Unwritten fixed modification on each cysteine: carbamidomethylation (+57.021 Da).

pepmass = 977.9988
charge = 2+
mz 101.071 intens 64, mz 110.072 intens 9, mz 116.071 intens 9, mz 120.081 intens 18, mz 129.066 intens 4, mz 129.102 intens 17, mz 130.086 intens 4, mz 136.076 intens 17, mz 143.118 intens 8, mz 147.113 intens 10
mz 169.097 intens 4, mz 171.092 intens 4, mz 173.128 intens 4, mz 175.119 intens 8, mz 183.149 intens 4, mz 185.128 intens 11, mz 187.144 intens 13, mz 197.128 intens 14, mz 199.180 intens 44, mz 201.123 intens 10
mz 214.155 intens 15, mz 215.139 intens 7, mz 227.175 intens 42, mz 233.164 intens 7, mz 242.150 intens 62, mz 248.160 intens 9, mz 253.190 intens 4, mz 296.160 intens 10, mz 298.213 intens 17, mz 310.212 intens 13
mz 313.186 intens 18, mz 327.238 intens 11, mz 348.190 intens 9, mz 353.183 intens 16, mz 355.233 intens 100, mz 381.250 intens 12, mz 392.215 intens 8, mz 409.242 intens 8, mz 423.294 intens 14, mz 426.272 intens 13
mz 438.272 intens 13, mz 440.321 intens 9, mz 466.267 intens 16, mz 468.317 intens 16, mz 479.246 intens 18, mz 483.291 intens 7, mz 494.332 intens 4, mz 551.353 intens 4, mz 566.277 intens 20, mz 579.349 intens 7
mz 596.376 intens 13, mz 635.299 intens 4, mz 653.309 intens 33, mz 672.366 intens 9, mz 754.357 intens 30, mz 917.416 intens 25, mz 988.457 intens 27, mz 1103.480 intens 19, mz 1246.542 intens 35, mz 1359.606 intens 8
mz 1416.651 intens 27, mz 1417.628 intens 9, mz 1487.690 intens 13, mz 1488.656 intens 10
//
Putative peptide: LLQLAGIE[Methyl]DAYTSSSGSTK (90%)
PTMs: methylation on E8
Formula: C84H139N21O32
Precursor error: -3.3 ppm
Matched intensity: 71%
Organism: Neurospora crassa
Peak annotations: b3 at 355.233, Q immonium at 101.071, internal-LQ at 242.150, a2 at 199.180, b2 at 227.175, y12 at 1246.542, y7 at 653.309, y8 at 754.357, y10 at 988.457, y14 at 1416.651, y9 at 917.416, y6 at 566.277, y11 at 1103.480, y5 at 479.246, internal-QLA at 313.186, Y immonium at 136.076, y1-H2O at 129.102, b4 at 468.317, internal-LQ-CO at 214.155, b6 at 596.376, internal-LQLA at 426.272, y15 at 1487.690, a3 at 327.238, internal-LA at 185.128, y1 at 147.113, y2 at 248.160, a4 at 440.321, y4 at 392.215, b6-NH3 at 579.349, y1-NH3 at 130.086, internal-AG at 129.066, y7-H2O at 635.299

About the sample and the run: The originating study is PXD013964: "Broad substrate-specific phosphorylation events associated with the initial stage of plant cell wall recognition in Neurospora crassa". In terms of species, the sample is from Neurospora crassa. Sample details: strain: FGSC 2489; genotype: wild type; medium: Vogel's salts, pre-grown on 2% sucrose; treatment: glucomannodextrins; dose: 2 mM; time: 2 minute. For digestion, trypsin was used. The spectra were recorded on Q Exactive.